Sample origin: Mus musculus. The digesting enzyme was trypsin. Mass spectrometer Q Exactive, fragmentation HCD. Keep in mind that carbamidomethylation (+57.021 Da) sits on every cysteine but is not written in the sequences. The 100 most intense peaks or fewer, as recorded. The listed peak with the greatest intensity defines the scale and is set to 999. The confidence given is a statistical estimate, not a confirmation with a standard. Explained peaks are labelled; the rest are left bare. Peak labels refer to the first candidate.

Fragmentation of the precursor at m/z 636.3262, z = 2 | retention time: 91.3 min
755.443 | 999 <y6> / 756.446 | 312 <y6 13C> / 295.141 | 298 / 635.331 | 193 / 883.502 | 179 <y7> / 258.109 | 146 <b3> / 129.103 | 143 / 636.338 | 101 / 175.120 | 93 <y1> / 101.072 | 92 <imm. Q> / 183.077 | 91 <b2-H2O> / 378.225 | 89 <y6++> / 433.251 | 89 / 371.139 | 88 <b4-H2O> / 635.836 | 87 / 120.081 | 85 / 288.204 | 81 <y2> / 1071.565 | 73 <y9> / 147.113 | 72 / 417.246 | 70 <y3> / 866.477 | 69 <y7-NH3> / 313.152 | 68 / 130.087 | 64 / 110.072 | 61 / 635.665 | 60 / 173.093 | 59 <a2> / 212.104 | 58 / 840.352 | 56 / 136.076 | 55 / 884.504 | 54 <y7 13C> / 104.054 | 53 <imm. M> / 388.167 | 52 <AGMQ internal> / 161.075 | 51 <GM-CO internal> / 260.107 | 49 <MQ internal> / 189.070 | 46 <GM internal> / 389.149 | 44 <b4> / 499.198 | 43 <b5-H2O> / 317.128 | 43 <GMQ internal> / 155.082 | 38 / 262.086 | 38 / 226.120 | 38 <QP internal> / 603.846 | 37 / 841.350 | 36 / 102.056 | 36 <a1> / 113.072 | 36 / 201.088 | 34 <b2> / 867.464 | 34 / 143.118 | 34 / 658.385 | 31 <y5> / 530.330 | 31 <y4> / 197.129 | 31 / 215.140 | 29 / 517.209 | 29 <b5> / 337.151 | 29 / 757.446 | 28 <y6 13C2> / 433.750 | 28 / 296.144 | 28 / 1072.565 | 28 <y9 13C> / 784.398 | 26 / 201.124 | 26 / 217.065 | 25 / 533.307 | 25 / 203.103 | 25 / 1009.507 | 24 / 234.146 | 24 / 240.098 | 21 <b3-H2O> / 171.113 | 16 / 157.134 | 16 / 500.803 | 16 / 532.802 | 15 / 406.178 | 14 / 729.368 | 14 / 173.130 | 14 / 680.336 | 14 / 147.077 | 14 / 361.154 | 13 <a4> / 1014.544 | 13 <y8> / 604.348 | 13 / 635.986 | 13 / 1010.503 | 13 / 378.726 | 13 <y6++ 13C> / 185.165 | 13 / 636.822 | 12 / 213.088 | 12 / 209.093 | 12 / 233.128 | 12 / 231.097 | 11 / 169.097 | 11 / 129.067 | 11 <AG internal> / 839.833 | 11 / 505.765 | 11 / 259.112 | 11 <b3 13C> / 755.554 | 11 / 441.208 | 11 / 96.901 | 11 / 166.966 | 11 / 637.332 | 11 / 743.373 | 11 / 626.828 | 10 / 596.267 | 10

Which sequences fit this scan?
EAGMQPQLQ[+0.9840]IR
Posterior probability: 99%
Competing matches: none close